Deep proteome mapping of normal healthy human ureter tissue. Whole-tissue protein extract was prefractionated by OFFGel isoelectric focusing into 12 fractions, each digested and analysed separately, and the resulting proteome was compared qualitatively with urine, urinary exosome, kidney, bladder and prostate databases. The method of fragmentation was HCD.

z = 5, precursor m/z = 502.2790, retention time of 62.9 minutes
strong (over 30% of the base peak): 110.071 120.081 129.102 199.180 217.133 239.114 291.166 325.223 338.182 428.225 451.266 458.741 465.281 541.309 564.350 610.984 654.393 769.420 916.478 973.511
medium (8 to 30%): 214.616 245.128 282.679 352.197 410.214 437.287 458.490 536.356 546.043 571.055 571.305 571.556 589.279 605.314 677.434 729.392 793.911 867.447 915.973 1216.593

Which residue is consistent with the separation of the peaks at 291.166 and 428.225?
A gap of 137.059 fits histidine (H), residue mass 137.059.

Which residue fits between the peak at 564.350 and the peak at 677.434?
They sit 113.084 apart, and that matches leucine or isoleucine (L/I) (residue mass 113.084).

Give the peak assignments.
291.17 y3 +SGK
428.23 y4 +H
214.62 y4^2
541.31 y5 +L
654.39 y6 +L
769.42 y7 +D
973.51 y9 +GF
1216.59 y11 +NE
729.39 y13^2 +KI
793.91 y14^2 +E
867.45 y15^2 +F
915.97 y16^2 +P
610.98 y16^3
465.28 b4
564.35 b5 +V
282.68 b5^2
677.43 b6 +L
129.10 y1-H2O
410.21 y4-H2O
199.18 a2
437.29 a4
536.36 a5
217.13 int. PF-CO
239.11 int. TH
245.13 int. PF
338.18 int. THV
352.20 int. ITH
451.27 int. ITHV
110.07 imm(H)
120.08 imm(F)
916.48 y16^2 isotope

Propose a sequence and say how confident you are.
1) LITHVLPFEKINEGFDLLHSGK	99%

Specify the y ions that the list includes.
y3, y4, y5, y6, y7, y9, y11, y13, y14, y15 and y16.